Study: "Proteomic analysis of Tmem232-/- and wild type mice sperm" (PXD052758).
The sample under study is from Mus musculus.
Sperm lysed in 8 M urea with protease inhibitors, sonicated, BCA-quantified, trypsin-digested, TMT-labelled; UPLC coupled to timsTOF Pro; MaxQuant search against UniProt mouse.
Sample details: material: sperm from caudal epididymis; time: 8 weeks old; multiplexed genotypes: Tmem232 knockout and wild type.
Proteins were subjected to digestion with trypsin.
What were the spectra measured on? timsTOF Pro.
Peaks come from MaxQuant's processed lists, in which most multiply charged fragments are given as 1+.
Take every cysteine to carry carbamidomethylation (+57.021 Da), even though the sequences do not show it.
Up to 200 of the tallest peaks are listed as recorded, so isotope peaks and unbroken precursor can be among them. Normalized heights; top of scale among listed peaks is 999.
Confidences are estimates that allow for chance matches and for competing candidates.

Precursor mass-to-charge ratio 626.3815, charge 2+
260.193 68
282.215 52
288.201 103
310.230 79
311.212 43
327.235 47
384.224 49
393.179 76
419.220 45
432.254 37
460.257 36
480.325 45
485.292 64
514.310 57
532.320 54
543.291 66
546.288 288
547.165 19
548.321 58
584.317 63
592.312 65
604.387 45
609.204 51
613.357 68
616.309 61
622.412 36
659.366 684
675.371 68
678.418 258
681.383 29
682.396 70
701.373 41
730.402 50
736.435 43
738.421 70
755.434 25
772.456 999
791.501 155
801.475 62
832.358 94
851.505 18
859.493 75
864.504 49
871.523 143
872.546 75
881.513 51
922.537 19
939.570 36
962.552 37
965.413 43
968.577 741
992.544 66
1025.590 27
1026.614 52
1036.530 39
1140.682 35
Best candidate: LGLPVLLEELR
Chance of being right: 99%
Elemental formula: C58H102N14O16
Calculated mass: 1250.7598 Da
Cleavages seen: 6 of 10
Species: Mus musculus
Precursor neutral mass: 1250.748 Da
Stretches of unproven order: L1-L3, L10-R11
Peak annotations: y2 = 288.201 | y4 = 546.288 | y5 = 659.366 | y6 = 772.456 | y7 = 871.523 | y8 = 968.577 | y6-NH3 = 755.434 | int(PVLLEE) = 681.383